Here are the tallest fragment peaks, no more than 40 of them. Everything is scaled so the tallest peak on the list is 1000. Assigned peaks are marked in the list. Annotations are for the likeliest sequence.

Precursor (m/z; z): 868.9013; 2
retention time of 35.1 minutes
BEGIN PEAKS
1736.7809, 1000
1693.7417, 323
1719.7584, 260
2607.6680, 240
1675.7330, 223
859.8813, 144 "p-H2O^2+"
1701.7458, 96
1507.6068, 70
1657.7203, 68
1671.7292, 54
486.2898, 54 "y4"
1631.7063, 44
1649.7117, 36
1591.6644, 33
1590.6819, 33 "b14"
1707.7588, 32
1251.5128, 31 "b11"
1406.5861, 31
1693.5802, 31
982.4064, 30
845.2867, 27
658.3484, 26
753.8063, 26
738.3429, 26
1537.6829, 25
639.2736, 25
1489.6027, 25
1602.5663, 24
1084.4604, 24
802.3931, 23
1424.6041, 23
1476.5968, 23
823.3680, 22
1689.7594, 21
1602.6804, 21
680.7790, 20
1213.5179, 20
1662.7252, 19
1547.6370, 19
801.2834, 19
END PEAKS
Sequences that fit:
1) IPSDRDYSSDDPLEK: possible
Observed mass: 1735.788 Da

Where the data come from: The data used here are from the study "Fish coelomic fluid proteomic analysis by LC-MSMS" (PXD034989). Digestion protease: trypsin. The measurements were made on timsTOF Pro.